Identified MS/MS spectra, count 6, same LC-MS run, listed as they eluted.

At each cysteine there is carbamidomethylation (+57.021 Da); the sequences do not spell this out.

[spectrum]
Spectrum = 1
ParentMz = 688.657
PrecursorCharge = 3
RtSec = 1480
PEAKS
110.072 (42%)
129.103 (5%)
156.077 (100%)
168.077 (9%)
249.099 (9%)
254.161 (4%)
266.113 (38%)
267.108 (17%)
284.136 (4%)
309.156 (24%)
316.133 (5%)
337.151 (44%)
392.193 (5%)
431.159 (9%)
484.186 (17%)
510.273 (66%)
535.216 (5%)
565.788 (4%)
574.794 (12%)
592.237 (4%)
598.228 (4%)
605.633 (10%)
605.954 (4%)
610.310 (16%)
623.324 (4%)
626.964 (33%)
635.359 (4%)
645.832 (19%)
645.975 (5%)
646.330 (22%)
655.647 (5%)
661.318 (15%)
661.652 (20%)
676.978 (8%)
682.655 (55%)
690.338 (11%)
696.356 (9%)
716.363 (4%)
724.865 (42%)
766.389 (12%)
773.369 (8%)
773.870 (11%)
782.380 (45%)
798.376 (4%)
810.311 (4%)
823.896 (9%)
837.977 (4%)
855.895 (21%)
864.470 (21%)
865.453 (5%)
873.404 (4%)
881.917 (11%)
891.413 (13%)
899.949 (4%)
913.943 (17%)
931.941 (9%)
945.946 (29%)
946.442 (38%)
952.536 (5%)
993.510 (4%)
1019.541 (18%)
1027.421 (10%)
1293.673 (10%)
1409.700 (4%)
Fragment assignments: 156.08: y1 +H, 284.14: y2 +Q, 766.39: y8, 1019.54: y10 +PR, 510.27: y10++, 574.79: y11++ +E, 610.31: y12++ +A, 645.83: y13++ +A, 696.36: y14++ +T, 724.87: y15++ +G, 782.38: y16++ +D, 855.90: y17++ +M[+15.9949], 891.41: y18++ +A, 626.96: y19+++ +P, 645.98: y20+++ +G, 267.11: y2-NH3, 565.79: y11-H2O++, 773.37: y16-H2O++, 773.87: y16-NH3++, 823.90: y17-CH4SO++, 168.08: b2-H2O, 266.11: b3-NH3, 337.15: b4-NH3, 484.19: b5-NH3, 598.23: b6-H2O, 1027.42: b11-H2O, 881.92: b19-H2O++, 945.95: b20-H2O++, 946.44: b20-NH3++, 682.66: p-H2O+++, 254.16: PR internal, 316.13: PAM[+15.9949] internal, 431.16: PAM[+15.9949]D internal, 110.07: immonium H, 646.33: y13++ M+1
What it could be: {"QGPAM[+15.9949]DGTAAEPRPGAGSLQH": "confident, 99%"}
Calculated monoisotopic mass: 2062.9491 Da; Explained intensity: 78%; Bond coverage: 14 of 20

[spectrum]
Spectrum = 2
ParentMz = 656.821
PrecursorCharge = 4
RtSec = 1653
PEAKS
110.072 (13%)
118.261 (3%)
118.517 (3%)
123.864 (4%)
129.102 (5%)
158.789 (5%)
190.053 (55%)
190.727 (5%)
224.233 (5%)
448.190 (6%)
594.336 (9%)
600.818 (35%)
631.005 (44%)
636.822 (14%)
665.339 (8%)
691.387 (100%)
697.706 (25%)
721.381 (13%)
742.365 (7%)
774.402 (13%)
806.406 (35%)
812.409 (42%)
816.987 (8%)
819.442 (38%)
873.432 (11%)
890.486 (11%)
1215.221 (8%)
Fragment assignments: 594.34: y5, 691.39: y6 +P, 819.44: y7 +Q, 890.49: y8 +A, 631.01: y18+++, 697.71: y20+++ +AE, 721.38: y21+++ +A, 812.41: y24+++ +DGT, 190.05: b1 +[+42.0106]-M[+15.9949], 110.07: immonium H
What it could be: {"[+42.0106]-M[+15.9949]DGTAAEPRPGAGSLQHAQPPPQPR": "fairly confident, 90%"}
Calculated monoisotopic mass: 2623.2561 Da; Explained intensity: 66%; Bond coverage: 8 of 24

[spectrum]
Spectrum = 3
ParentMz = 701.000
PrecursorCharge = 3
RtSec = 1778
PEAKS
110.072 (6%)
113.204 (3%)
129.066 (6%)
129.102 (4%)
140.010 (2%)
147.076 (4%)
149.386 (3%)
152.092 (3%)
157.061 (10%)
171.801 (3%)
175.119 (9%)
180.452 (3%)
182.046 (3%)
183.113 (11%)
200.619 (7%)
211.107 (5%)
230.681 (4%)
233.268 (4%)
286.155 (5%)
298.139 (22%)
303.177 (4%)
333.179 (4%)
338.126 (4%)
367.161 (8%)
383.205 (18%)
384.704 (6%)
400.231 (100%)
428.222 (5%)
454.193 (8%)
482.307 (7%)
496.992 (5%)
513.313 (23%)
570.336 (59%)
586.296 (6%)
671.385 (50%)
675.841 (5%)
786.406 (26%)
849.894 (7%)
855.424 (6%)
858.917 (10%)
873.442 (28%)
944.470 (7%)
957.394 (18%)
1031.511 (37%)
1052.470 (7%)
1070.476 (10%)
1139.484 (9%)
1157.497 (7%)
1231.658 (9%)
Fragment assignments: 175.12: y1 +R, 303.18: y2 +Q, 152.09: y2++, 400.23: y3 +P, 200.62: y3++, 513.31: y4 +L, 570.34: y5 +G, 671.39: y6 +T, 786.41: y7 +D, 873.44: y8 +S, 944.47: y9 +A, 1031.51: y10 +S, 858.92: y17++, 211.11: b2 +[-17.0265]-QV, 298.14: b3 +S, 957.39: b10, 1070.48: b11 +L, 1157.50: b12 +S, 383.21: y3-NH3, 384.70: y7-H2O++, 855.42: y8-H2O, 428.22: y8-H2O++, 675.84: y13-H2O++, 367.16: b4-H2O, 454.19: b5-H2O, 1052.47: b11-H2O, 183.11: a2, 110.07: immonium H
What it could be: {"[-17.0265]-QVSSSSSSHSLSASDTGLPQR": "confident, 99%"}
Calculated monoisotopic mass: 2099.9720 Da; Explained intensity: 83%; Bond coverage: 14 of 20; Protein match: 3-phosphoinositide-dependent protein kinase 1 (PDPK1, O15530)

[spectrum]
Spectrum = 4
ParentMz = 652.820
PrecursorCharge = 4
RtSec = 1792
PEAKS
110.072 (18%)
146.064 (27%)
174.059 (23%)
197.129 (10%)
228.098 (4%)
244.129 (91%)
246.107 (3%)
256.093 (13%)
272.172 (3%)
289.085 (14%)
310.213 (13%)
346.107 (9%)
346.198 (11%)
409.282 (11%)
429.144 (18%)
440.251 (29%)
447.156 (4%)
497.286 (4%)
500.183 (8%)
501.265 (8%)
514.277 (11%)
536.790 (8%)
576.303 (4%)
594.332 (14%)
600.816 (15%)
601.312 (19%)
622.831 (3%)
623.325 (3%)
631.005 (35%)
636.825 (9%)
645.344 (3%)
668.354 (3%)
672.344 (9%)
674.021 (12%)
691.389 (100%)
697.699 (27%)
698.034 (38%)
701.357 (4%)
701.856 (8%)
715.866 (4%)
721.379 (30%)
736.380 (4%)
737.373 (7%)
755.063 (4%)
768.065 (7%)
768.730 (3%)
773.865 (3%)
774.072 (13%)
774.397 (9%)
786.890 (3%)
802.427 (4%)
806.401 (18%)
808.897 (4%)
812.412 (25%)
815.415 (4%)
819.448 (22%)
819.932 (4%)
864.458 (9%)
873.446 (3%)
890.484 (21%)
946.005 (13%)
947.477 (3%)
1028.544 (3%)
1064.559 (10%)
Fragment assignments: 272.17: y2 +PR, 497.29: y4 +PQ, 594.33: y5 +P, 691.39: y6 +P, 346.20: y6++, 819.45: y7 +Q, 890.48: y8 +A, 514.28: y9++ +H, 946.01: y18++, 631.01: y18+++, 674.02: y19+++ +E, 697.70: y20+++ +A, 721.38: y21+++ +A, 755.06: y22+++ +T, 774.07: y23+++ +G, 812.41: y24+++ +D, 174.06: b1 +[+42.0106]-M, 289.09: b2 +D, 346.11: b3 +G, 447.16: b4 +T, 802.43: y7-NH3, 429.14: b4-H2O, 500.18: b5-H2O, 146.06: a1, 244.13: TAA internal, 110.07: immonium H, 698.03: y20+++ M+1
What it could be: {"[+42.0106]-MDGTAAEPRPGAGSLQHAQPPPQPR": "confident, 99%"}
Calculated monoisotopic mass: 2607.2612 Da; Explained intensity: 68%; Bond coverage: 14 of 24

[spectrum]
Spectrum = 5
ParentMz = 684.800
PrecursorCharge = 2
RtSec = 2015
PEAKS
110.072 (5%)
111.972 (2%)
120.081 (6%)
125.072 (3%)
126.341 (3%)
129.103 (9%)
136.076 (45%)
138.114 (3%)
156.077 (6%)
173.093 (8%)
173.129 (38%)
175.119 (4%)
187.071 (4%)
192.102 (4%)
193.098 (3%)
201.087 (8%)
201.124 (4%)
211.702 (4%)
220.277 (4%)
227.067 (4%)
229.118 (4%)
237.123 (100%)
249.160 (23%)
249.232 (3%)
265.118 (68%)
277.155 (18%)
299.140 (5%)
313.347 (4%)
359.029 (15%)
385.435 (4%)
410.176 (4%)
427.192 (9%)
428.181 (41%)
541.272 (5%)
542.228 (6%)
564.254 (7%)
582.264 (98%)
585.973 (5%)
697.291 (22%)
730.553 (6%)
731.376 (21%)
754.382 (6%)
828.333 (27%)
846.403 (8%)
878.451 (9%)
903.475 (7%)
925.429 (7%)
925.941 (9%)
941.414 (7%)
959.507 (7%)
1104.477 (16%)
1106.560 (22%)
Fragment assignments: 156.08: y1 +H, 582.26: y6, 697.29: y7 +D, 828.33: y8 +M, 941.41: y9 +L, 1104.48: y10 +Y, 265.12: b2 +TY, 428.18: b3 +Y, 541.27: b4 +L, 564.25: y6-H2O, 410.18: b3-H2O, 237.12: a2, 249.16: YL-CO internal, 277.16: YL internal, 427.19: PSGNA internal, 110.07: immonium H, 136.08: immonium Y
What it could be: {"TYYLMDPSGNAH": "confident, 99%"}
Calculated monoisotopic mass: 1367.5816 Da; Explained intensity: 66%; Bond coverage: 6 of 11; Protein match: 3-phosphoinositide-dependent protein kinase 1 (PDPK1, O15530)

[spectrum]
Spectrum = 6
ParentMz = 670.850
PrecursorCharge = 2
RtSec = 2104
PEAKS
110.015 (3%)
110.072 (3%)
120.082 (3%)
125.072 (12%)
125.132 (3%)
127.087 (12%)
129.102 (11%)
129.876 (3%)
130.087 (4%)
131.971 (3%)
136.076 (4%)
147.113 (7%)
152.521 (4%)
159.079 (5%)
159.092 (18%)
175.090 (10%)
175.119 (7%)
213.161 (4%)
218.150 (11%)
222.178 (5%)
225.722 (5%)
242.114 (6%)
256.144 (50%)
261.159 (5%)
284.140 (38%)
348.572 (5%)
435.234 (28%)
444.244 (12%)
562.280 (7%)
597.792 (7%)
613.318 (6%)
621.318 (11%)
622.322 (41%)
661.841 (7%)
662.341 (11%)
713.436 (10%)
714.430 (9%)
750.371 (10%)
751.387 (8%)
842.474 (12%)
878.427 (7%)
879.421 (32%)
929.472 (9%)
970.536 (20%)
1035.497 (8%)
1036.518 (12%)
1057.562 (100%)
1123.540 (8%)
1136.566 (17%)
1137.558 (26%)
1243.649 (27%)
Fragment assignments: 147.11: y1 +K, 218.15: y2 +A, 444.24: y4 +PE, 713.44: y6 +LR, 842.47: y7 +E, 970.54: y8 +Q, 1057.56: y9 +S, 1243.65: y10 +W, 622.32: y10++, 284.14: b2 +PW, 1123.54: b9, 562.28: b9++, 597.79: b10++ +A, 129.10: y1-H2O, 130.09: y1-NH3, 613.32: y10-H2O++, 256.14: a2, 661.84: p-H2O++, 662.34: p-NH3++, 159.09: immonium W
What it could be: {"PWSQELRPEAK": "confident, 99%"}
Calculated monoisotopic mass: 1339.6884 Da; Explained intensity: 59%; Bond coverage: 8 of 10; Protein match: 3-phosphoinositide-dependent protein kinase 1 (PDPK1, O15530)

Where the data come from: The material is from Homo sapiens. The method of fragmentation was HCD.